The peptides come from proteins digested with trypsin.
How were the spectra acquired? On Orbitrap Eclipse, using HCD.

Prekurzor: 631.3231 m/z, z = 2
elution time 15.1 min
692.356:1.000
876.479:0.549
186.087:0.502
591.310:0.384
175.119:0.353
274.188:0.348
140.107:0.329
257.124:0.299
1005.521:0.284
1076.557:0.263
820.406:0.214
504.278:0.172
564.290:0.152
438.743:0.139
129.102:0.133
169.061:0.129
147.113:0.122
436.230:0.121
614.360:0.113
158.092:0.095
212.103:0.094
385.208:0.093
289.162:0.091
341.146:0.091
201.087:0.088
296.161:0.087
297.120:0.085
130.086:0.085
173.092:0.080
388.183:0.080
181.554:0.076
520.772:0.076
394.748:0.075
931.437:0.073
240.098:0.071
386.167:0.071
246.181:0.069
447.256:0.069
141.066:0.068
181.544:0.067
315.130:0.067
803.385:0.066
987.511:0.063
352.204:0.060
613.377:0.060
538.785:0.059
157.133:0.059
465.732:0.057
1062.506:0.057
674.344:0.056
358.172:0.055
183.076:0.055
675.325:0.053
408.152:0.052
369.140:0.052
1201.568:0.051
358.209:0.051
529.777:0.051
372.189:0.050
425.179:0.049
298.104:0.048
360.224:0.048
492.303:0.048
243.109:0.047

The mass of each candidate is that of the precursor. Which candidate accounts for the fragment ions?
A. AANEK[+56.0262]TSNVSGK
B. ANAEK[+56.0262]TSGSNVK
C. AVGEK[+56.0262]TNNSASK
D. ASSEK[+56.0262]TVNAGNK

B fits best.

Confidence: highly likely
Fragment annotation:
129.102 y1-H2O
130.086 y1-NH3
147.113 y1
158.092 a2
169.061 b2-NH3
173.092 int. AE-CO
183.076 int. AE-H2O
186.087 b2
201.087 int. AE
240.098 b3-NH3
246.181 y2
257.124 b3
296.161 y6++
297.120 int. NAE-H2O
315.130 int. NAE
358.172 a4
360.224 y3
369.140 b4-NH3
385.208 int. AEK[+56.0262]
386.167 b4
438.743 y8++
447.256 y4
504.278 y5
529.777 y10-H2O++
538.785 y10++
591.310 y6
674.344 y7-H2O
675.325 y7-NH3
692.356 y7
876.479 y8
987.511 y9-H2O
1005.521 y9
1076.557 y10